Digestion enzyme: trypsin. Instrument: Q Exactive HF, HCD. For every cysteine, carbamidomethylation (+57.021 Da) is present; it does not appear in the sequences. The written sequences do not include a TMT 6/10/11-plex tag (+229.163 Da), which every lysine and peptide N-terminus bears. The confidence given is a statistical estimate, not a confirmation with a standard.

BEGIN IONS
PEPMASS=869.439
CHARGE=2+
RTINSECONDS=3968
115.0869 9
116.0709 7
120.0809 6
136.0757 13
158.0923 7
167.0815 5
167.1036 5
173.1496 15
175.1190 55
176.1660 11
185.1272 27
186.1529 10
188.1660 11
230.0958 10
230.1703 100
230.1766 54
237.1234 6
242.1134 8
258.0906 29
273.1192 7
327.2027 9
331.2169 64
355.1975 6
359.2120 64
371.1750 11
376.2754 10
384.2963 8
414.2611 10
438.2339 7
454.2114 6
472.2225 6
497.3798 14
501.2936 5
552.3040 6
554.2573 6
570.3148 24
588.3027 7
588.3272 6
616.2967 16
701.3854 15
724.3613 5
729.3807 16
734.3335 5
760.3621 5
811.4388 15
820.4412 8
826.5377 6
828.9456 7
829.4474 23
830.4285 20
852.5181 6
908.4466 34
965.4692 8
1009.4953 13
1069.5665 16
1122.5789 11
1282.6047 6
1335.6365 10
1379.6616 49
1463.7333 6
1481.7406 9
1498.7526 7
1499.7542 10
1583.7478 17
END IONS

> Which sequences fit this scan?
EPCITPSGITYDR
ID confidence: almost certain

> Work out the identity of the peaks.
* 175.12 = y1+
* 554.26 = y4+
* 724.36 = y6+
* 908.45 = y8+
* 1009.50 = y9+
* 1122.58 = y10+
* 1282.60 = y11+
* 1379.66 = y12+
* 359.21 = b1+
* 616.30 = b3+
* 729.38 = b4+
* 830.43 = b5+
* 158.09 = y1-NH3+
* 273.12 = y2-NH3+
* 331.22 = a1+
* 588.30 = a3+
* 701.39 = a4+
* 242.11 = internal PSG
* 355.20 = internal PSGI
* 371.18 = internal PCI
* 472.22 = internal PCIT
* 136.08 = immonium Y
* 230.17 = whole tag

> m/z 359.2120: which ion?
m/z 359.2120 is due to b1+, that is, the first residue (E), charge 1+.